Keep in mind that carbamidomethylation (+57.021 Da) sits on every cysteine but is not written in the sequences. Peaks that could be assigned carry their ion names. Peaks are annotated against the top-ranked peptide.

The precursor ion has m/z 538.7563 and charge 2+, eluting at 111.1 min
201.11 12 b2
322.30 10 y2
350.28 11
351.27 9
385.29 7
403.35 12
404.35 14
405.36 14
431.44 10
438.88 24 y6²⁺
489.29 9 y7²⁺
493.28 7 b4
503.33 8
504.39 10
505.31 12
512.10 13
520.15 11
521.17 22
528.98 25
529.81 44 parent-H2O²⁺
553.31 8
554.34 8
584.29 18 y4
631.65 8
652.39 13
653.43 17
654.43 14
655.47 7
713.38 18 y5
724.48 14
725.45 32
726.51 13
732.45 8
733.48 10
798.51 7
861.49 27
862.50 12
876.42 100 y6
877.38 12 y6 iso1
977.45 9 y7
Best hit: VTYEDFFR
Certainty: very strong
Formula: C51H69N11O15; Share of listed intensity explained: 41%; Cleavages seen: 5 of 7; From protein: EF-hand domain-containing protein (A0A8W8NR95); Organism: Magallana gigas; Residues whose order the peaks leave open: D5-F6, F7-R8

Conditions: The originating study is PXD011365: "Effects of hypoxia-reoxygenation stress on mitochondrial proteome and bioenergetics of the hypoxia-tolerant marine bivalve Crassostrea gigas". The sample was obtained from Magallana gigas. Conditions of this sample: material: gill mitochondria; extract: phosphoprotein-enriched mitochondrial proteins. The proteins had been digested by trypsin. For these spectra the fragmentation method was CID. Fragment tolerance: 0.5 m/z.